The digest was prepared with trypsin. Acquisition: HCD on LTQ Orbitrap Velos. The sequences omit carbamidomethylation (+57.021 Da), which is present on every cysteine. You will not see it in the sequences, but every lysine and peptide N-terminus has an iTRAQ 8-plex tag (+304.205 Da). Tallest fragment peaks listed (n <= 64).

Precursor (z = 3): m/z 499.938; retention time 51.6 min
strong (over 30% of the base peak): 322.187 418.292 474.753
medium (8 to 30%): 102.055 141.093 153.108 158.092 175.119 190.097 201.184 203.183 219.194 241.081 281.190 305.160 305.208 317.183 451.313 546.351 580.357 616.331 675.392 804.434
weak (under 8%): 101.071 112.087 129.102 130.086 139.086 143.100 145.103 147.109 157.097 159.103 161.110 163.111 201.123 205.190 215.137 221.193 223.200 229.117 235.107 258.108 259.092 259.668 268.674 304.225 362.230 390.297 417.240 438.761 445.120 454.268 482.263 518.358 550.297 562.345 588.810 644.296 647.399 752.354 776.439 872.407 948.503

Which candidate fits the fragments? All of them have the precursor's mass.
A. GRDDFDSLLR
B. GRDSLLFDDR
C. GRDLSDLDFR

C. Matched fragment ions of the b and y series: 4 for A, 5 for B and 11 for C.

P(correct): 0.99
Annotation:
y2 322.19
b6^2+ 474.75
y1 175.12
b3-17 616.33
y2-17 305.16
b3^2+ 317.18
tag ion 305.21
y1-17 158.09
b8^2+ 588.81
b1 362.23
y4 550.30
imm(R-17) 112.09
b6 948.50
b2^2+ 259.67
y6 752.35
b5^2+ 417.24